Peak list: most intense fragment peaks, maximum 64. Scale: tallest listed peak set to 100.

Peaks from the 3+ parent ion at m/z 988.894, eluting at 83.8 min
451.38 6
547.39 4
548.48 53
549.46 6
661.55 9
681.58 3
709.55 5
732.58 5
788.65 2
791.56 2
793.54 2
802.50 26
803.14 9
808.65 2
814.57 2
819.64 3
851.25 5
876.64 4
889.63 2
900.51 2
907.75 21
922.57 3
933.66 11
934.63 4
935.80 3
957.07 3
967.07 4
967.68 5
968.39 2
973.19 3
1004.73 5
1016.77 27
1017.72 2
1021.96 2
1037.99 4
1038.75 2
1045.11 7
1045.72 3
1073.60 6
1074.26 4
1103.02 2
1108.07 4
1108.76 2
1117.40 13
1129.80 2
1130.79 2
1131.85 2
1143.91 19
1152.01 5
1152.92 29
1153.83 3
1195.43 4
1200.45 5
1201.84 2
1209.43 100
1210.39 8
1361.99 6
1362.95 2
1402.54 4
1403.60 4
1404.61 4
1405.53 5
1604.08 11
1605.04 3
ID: [TMTpro]-TK[TMTpro]EYASEGEPLFAGGSAIPK[TMTpro] (99%)
Formula: C116[13C]21H217N25[15N]6O40
Backbone bonds with an ion: 15 of 19
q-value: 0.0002
From protein: Sex comb on midleg-like protein 2 (SCML2, Q9UQR0)
Protein positions: 517-536
Neutral mass: 2963.660 Da
Order not shown by the fragments: T1-E3, S6-E7, G8-E9
Assignments: y1 at 451.38, y2 at 548.48, y2 M+1 at 549.46, y3 at 661.55, y11 2+ at 681.58, b7 2+ at 709.55, y4 at 732.58, b9 2+ or y5-NH3 at 802.50, y5 at 819.64, b10 2+ at 851.25, y6 at 876.64, b11 2+ at 907.75, y7 at 933.66, y7 M+1 at 934.63, b3 at 967.68, y8 at 1004.73, b13 2+ at 1016.77, b14 2+ at 1045.11, b15 2+ at 1073.60, b16 2+ at 1117.40, b4 at 1130.79, b4 M+1 at 1131.85, b17-H2O 2+ at 1143.91, b17 2+ at 1152.92, b5 at 1201.84, b18 2+ at 1209.43, y11 at 1361.99, y11 M+1 at 1362.95, b9 at 1604.08, b9 M+1 at 1605.04

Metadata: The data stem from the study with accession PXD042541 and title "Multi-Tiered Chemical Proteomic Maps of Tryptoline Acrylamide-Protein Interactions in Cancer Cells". The sample under study is from Homo sapiens. Human cancer cells treated with alkynylated stereoprobes; labelled proteins enriched and analysed by multiplexed chemoproteomic LC-MS/MS on Orbitrap Fusion/Eclipse. The sample: strain: Ramos; material: cells. enzyme=trypsin. The fragments were produced by CID. MS2 resolution: low (0.5 m/z tolerance).